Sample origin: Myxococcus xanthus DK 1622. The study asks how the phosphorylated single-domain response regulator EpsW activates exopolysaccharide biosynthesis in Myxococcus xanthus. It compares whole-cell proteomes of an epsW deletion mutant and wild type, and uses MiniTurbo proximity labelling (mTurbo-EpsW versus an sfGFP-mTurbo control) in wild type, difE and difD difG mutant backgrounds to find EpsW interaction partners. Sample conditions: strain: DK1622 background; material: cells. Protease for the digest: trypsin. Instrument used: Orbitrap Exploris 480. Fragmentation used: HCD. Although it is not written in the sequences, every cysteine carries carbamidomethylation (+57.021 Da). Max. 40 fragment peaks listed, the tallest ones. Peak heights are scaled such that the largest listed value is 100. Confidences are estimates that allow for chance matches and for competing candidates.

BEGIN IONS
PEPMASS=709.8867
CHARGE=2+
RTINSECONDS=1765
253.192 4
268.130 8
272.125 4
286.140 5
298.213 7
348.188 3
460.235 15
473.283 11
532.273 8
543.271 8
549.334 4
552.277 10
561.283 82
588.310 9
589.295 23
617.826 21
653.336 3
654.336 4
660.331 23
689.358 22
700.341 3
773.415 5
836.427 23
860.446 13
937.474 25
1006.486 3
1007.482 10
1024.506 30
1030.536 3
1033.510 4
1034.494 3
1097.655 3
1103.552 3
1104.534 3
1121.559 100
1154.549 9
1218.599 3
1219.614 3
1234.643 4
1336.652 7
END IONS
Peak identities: 268.130 int(PST-H2O), 286.140 int(PST), 298.213 b3, 460.235 y8-H2O++, 473.283 y4, 552.277 y10-H2O++, 561.283 y10++, 588.310 y5, 617.826 y11++, 689.358 y6, 836.427 y7, 937.474 y8, 1006.486 y9-H2O, 1007.482 y9-NH3, 1024.506 y9, 1103.552 y10-H2O, 1104.534 y10-NH3, 1121.559 y10, 1234.643 y11
Top hit: LALPSTFTDANLR
Estimated probability: 99%
Modified residues: none
Elemental formula: C63H103N17O20
Precursor mass error: +1.6 ppm
Bond coverage: 8 of 12
From protein: Lipoprotein (MXAN_0962, Q1DDQ0)
Order not fixed by the main ion series: L1-A2, A10-R13
Probable second peptide in the scan: GVDLEVHAGEFISIAGPSGSGK (3+, m/z 709.69): 272.125 b3, 348.188 y4, 532.273 y6, 589.295 y7, 660.331 y8, 773.415 y9, 860.446 y10, 1154.549 b11